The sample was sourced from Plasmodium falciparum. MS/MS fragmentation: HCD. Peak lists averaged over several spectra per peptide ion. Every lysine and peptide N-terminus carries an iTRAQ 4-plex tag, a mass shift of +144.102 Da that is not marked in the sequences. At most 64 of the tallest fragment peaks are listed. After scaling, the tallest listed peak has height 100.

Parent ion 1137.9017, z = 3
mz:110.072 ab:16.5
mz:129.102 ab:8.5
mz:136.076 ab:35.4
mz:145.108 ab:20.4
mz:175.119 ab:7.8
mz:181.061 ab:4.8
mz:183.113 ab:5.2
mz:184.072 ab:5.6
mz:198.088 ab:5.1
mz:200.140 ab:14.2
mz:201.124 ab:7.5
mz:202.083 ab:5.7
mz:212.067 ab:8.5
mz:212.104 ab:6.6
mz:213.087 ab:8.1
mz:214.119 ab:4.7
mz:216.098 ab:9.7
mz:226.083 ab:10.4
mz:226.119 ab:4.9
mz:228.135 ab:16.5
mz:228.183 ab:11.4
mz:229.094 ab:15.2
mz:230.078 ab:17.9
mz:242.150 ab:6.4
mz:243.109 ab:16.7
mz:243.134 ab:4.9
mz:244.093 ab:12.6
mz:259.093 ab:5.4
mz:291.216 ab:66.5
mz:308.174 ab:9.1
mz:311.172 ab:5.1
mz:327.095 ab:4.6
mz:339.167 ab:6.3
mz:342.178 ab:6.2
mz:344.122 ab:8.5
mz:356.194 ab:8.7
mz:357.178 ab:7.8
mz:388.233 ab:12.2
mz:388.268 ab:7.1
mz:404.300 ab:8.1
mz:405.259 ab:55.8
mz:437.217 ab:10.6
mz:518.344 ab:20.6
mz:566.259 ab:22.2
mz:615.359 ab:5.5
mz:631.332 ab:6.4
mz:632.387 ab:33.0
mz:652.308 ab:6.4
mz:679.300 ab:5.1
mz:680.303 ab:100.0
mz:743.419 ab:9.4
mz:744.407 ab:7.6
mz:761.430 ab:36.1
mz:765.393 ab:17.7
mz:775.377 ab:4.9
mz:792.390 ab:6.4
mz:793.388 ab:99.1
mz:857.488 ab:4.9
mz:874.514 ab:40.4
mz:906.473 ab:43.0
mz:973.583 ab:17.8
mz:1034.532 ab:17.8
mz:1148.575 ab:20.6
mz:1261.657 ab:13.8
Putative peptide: YEENIIQNIYTNDNVDNNQVIENINK
Match probability: 99%
Mods: only the fixed ones
Chemical formula: C141[13C]6H231N39[15N]2O52
Calculated mass: 3410.6834 Da
Share of listed intensity explained: 87%
Protein match: Protein PFC0760c (PFC0760c, O77384)
Location: 2721-2746
Protein's organism: Plasmodium falciparum
Order not shown by the fragments: Y10-Q19
Assigned peaks: [(136.076, "imm. Y"), (145.108, "whole tag"), (198.088, "internal-TN-H2O"), (200.140, "internal-NI-CO"), (202.083, "internal-ND-CO"), (214.119, "internal-NV"), (216.098, "internal-TN"), (226.083, "internal-EN-H2O"), (228.135, "internal-NI"), (229.094, "internal-NN"), (230.078, "internal-ND"), (242.150, "internal-IQ"), (243.109, "internal-QN"), (243.134, "internal-IE"), (244.093, "internal-EN"), (259.093, "internal-EE"), (291.216, "y1"), (308.174, "b1"), (339.167, "internal-ENI-H2O"), (342.178, "internal-NQV"), (344.122, "internal-NDN"), (356.194, "internal-IQN"), (357.178, "internal-ENI"), (388.233, "y2-NH3"), (405.259, "y2"), (437.217, "b2"), (518.344, "y3"), (566.259, "b3"), (615.359, "y4-NH3"), (632.387, "y4"), (652.308, "a4"), (680.303, "b4"), (743.419, "y5-H2O"), (744.407, "y5-NH3"), (761.430, "y5"), (765.393, "a5"), (775.377, "b5-H2O"), (793.388, "b5"), (857.488, "y6-NH3"), (874.514, "y6"), (906.473, "b6"), (973.583, "y7"), (1034.532, "b7"), (1148.575, "b8"), (1261.657, "b9")]